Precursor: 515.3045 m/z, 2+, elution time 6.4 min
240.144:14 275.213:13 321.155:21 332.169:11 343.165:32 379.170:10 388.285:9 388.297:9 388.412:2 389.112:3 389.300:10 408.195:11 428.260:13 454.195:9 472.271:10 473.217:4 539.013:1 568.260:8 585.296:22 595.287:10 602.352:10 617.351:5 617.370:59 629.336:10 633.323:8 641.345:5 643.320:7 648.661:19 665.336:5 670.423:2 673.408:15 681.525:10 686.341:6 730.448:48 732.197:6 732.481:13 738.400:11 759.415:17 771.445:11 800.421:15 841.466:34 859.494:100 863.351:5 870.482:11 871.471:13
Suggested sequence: GIELNDIKK - confident, 98%
PTMs: none; Mass error: +7.6 ppm; Explained intensity: 44%; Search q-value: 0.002
What each peak is: 275.213 y2, 343.165 int(LND), 388.297 y3, 617.370 y5, 730.448 y6, 841.466 y7-18, 859.494 y7

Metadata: Protein digestion was performed with trypsin.